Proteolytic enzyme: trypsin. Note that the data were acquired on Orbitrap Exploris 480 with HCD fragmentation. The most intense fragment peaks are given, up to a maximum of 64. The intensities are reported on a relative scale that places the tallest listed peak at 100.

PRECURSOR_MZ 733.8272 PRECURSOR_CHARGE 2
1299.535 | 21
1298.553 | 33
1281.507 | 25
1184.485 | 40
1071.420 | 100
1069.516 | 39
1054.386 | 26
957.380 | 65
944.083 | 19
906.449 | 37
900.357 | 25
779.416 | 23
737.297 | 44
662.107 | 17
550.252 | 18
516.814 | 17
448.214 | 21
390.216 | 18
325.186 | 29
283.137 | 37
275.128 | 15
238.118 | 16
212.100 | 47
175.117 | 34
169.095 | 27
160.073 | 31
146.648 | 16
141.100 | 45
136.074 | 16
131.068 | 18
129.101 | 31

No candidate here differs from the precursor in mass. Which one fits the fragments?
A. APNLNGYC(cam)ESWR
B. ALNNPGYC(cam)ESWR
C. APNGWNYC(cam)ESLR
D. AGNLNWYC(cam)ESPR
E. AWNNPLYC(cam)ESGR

The answer is APNLNGYC(cam)ESWR, option A.

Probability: 0.99
Peak identities: 136.074: imm(Y) | 141.100: a2 | 169.095: b2 | 175.117: y1 | 212.100: int. PN | 283.137: b3 | 325.186: int. PNL | 448.214: int. LNGY | 550.252: b6-NH3 | 737.297: y5 | 900.357: y6 | 957.380: y7 | 1054.386: y8-NH3 | 1071.420: y8 | 1281.507: y10-NH3 | 1298.553: y10